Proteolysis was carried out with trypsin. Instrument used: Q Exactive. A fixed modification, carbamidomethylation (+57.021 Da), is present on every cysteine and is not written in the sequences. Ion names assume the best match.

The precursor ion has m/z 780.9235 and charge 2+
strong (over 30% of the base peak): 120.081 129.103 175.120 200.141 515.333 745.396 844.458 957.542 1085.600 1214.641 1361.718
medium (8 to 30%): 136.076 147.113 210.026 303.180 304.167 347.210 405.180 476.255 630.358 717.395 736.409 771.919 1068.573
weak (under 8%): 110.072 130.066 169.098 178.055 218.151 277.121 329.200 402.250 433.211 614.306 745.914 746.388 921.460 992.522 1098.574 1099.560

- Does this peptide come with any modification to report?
  Modifications to report: none.

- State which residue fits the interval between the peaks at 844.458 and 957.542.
  The gap equals 113.084 and corresponds to leucine or isoleucine (L/I), which has a residue mass of 113.084.

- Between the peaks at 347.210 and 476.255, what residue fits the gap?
  Difference 129.045, in line with glutamate (E) (residue mass 129.043).

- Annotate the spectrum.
  175.12 is y1; 303.18 is y2; 402.25 is y3; 515.33 is y4; 630.36 is y5; 745.40 is y6; 844.46 is y7; 957.54 is y8; 1085.60 is y9; 1214.64 is y10; 1361.72 is y11; 200.14 is b2; 347.21 is b3; 476.26 is b4; 717.40 is b6; 1068.57 is y9-NH3; 736.41 is y12-H2O²⁺; 329.20 is b3-H2O; 771.92 is prec-H2O²⁺; 277.12 is int. FE; 405.18 is int. FEQ; 120.08 is immonium F

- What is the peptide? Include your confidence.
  {"AKFEQLVDDLVQR": "firm, 99%"}

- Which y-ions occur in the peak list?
  y1, y2, y3, y4, y5, y6, y7, y8, y9, y10 and y11.

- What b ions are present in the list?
  b2, b3, b4 and b6.

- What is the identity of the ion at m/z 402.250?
  mz=402.250; ion=y3; description=the last 3 residues (VQR), charge 1+

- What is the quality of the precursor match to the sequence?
  Error +1.1 ppm vs. calculated m/z 780.9227.